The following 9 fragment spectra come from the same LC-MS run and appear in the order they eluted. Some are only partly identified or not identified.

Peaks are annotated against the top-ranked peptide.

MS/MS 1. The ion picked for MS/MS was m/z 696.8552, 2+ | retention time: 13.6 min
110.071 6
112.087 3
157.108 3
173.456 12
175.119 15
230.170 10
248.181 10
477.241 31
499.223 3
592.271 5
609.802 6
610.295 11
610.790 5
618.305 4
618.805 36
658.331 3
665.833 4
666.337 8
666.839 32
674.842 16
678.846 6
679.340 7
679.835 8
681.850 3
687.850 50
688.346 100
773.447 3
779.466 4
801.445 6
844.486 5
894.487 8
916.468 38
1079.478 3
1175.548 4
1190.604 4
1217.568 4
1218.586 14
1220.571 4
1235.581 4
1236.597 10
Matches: no peptide assigned

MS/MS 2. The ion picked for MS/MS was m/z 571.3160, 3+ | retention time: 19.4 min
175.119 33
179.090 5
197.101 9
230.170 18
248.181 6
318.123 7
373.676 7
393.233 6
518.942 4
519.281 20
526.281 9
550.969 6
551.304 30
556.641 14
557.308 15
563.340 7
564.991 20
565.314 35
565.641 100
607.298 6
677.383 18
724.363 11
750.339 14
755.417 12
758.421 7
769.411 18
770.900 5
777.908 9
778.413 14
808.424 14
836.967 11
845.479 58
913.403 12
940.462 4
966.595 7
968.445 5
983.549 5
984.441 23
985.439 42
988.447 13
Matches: unknown

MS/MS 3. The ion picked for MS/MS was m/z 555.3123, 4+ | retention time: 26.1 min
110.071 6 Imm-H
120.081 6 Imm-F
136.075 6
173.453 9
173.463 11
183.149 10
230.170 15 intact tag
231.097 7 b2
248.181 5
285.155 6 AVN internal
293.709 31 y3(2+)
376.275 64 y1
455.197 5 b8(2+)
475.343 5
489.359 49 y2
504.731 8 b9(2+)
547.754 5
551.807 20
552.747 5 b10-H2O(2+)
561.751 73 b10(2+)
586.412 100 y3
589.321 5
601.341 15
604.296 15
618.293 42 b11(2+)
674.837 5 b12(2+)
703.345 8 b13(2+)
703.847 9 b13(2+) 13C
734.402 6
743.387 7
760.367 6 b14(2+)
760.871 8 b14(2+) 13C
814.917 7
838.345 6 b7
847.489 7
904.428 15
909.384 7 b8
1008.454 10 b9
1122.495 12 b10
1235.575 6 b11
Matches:
#1 TEEFHGHAVNLLGNLPLK(tmt), confident

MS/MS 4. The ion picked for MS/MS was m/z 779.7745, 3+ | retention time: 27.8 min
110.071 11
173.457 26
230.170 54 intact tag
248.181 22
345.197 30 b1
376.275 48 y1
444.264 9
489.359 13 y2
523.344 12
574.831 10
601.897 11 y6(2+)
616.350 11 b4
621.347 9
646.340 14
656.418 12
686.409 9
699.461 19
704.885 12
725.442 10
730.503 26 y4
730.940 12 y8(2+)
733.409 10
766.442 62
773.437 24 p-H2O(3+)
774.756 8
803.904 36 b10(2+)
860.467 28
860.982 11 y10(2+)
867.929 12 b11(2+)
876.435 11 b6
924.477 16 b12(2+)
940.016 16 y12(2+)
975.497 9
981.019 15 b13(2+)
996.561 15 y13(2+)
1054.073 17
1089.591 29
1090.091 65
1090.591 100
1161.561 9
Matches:
#1 (tmt)-DISAMEEEK(tmt)DQLIK(tmt) isolated at M+1, confident

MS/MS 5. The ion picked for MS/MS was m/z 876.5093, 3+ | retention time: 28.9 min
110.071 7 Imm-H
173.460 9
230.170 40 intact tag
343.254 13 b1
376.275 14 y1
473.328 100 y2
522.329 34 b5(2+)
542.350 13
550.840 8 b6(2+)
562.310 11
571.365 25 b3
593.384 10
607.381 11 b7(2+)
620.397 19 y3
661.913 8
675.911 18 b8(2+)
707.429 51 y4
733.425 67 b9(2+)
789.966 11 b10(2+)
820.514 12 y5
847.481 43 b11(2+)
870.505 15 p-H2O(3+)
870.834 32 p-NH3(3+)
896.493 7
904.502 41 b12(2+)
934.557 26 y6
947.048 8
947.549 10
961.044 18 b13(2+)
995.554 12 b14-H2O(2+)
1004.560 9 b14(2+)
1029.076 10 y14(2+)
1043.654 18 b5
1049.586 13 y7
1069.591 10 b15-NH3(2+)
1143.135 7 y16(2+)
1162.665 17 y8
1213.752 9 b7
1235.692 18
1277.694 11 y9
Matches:
#1 (tmt)-IIDK(tmt)N(deam)GIHDLDNISFPK(tmt), confident

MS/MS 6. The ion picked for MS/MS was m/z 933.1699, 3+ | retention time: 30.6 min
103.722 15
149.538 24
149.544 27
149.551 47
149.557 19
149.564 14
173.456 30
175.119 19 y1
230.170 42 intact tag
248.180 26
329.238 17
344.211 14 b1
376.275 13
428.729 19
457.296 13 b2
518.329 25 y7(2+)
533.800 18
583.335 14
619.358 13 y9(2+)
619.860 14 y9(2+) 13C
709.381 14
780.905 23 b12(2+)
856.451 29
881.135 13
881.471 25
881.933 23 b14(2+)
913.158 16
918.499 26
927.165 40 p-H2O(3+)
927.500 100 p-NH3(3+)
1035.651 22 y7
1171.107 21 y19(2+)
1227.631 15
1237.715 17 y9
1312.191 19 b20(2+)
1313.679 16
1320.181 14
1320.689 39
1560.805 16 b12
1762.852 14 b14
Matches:
#1 (tmt)-NLHNITGVLMTDSDFVSAVK(tmt)R with a sodium ion in place of a proton (+21.982 Da); the site is not settled, tentative

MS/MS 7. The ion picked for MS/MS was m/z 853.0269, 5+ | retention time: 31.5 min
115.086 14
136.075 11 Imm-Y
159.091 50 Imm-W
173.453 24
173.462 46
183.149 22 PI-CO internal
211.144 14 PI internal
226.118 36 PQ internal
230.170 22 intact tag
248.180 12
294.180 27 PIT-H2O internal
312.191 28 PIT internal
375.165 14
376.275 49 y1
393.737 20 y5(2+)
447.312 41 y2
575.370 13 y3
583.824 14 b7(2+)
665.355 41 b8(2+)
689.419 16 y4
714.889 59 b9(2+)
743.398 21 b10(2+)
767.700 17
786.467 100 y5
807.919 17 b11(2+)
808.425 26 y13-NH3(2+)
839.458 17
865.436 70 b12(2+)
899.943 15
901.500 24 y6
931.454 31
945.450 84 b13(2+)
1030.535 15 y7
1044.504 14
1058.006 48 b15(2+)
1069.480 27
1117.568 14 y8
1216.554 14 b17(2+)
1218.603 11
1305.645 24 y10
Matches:
#1 (tmt)-K(tmt)FC(cam)AGGSYVGEDC(cam)PQWMVPITISTSEDPNQAK(tmt) isolated at M+1, confident

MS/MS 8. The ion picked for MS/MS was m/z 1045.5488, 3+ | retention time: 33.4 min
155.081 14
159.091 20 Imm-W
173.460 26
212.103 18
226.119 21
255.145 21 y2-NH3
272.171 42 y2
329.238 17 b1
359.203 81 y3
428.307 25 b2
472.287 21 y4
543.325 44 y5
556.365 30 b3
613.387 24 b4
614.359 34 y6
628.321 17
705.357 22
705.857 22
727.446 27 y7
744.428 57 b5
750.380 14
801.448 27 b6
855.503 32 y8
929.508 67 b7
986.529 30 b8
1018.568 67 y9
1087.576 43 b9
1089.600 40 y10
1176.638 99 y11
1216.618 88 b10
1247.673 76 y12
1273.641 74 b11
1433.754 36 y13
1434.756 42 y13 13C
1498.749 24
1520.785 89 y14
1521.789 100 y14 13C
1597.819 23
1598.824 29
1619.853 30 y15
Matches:
#1 (tmt)-VVQGMGQGTEGP(ox)GAVSWASAYQLAALSPR isolated at M+1, fairly confident

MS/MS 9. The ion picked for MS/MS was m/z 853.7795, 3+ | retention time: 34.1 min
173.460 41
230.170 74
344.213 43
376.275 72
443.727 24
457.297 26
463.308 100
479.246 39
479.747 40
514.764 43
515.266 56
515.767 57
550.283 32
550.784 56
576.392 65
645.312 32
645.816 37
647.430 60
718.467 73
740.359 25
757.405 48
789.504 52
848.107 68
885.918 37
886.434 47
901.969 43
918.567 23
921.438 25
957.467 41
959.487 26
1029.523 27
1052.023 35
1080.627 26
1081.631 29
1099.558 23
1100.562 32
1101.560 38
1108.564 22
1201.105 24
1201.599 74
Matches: no reliable match

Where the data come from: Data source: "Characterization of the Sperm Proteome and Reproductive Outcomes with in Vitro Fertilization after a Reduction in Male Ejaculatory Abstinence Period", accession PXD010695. Organism: Homo sapiens. Sample conditions: material: sperm from semen; clinical group: normal. Peptides were generated by digestion with trypsin. Fragmentation was carried out by HCD, with Orbitrap Fusion as the instrument.